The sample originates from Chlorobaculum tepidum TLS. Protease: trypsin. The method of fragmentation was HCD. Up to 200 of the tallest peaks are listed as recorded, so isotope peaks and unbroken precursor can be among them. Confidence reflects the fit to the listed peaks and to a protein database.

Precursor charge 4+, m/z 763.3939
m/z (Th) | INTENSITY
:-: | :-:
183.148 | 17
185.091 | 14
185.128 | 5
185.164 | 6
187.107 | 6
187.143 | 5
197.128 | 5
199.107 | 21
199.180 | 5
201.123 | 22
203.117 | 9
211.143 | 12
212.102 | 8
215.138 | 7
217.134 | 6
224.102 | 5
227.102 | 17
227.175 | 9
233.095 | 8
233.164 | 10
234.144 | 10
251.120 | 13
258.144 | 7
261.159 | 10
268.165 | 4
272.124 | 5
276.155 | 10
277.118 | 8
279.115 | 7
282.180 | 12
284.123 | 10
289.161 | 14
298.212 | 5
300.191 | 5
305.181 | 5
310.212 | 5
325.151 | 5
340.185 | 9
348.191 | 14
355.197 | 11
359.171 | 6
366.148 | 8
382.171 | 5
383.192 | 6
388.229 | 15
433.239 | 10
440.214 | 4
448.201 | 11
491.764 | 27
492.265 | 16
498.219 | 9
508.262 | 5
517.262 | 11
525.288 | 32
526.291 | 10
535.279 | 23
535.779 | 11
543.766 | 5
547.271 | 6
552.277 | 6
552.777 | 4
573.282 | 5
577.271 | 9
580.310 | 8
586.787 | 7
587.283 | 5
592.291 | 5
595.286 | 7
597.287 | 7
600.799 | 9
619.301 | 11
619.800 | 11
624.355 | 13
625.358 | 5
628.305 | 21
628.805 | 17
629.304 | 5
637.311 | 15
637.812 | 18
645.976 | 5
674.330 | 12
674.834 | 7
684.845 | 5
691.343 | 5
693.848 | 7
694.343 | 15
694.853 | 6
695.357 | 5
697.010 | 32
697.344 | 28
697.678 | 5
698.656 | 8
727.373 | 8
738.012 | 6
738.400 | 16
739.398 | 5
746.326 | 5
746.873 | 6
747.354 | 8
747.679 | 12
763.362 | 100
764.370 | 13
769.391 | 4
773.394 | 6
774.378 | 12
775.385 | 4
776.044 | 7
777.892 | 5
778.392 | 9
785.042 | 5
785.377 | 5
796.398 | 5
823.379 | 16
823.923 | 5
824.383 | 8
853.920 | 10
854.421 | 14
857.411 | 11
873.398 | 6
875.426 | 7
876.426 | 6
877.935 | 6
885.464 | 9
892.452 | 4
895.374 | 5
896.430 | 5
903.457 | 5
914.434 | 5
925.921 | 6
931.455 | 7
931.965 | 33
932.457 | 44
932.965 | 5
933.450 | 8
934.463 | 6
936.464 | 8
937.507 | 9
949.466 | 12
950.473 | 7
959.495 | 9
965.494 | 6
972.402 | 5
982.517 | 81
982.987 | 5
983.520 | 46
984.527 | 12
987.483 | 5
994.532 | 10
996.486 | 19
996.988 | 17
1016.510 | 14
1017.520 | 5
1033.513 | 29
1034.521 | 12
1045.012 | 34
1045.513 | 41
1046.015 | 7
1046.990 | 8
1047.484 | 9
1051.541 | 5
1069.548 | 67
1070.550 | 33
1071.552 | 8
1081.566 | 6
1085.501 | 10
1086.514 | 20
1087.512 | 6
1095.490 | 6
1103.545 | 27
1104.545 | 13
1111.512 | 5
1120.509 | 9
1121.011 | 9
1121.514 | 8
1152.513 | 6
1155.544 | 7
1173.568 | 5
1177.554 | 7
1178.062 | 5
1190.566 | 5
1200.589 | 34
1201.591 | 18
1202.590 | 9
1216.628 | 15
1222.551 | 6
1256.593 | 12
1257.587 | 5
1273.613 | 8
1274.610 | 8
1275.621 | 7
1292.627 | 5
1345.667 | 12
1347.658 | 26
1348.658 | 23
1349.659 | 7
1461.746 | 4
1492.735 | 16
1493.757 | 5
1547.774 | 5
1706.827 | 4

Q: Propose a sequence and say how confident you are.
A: QTLDHPVTGPGSTLVSIFMSPFNVHVNR
Posterior probability: 99%
Competing matches: nothing close

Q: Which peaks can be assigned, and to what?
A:
289.161 y2
388.229 y3
525.288 y4
624.355 y5
738.400 y6
885.464 y7
982.517 y8
491.764 y8++
1069.548 y9
535.279 y9++
1200.589 y10
600.799 y10++
1347.658 y11
674.330 y11++
1547.774 y13
823.923 y14++
1051.541 y19++
903.457 y25+++
1461.746 y27++
595.286 b5
892.452 b8
949.466 b9
1103.545 b11
552.277 b11++
1190.566 b12
508.262 y4-NH3
965.494 y8-NH3
592.291 y10-NH3++
1345.667 y25-H2O++
212.102 b2-H2O
440.214 b4-H2O
577.271 b5-H2O
773.394 b7-H2O
875.426 b8-NH3
931.455 b9-H2O
1086.514 b11-NH3
543.766 b11-NH3++
586.787 b12-H2O++
1273.613 b13-H2O
637.311 b13-H2O++
693.848 b14-H2O++
694.343 b14-NH3++
982.987 b19-NH3++
1017.520 prec+++
185.091 internal-SP
187.107 internal-VS
187.143 internal-TL-CO
197.128 internal-PV
201.123 internal-VT
215.138 internal-TL
233.164 internal-IF-CO
251.120 internal-FM-CO
258.144 internal-VTG
261.159 internal-IF
279.115 internal-FM
282.180 internal-LVS-H2O
300.191 internal-LVS
348.191 internal-SIF
355.197 internal-PVTG
359.171 internal-PFN
366.148 internal-FMS
492.265 y8++ isotope
526.291 y4 isotope
535.779 y9++ isotope
552.777 b11++ isotope
625.358 y5 isotope
637.812 b13-H2O++ isotope
674.834 y11++ isotope
739.398 y6 isotope
876.426 b8-NH3 isotope
950.473 b9 isotope
983.520 y8 isotope
984.527 y8 2nd isotope
1070.550 y9 isotope
1071.552 y9 2nd isotope
1087.512 b11-NH3 isotope
1104.545 b11 isotope
1201.591 y10 isotope
1202.590 y10 2nd isotope
1274.610 b13-H2O isotope
1275.621 b13-H2O 2nd isotope
1348.658 y11 isotope
1349.659 y11 2nd isotope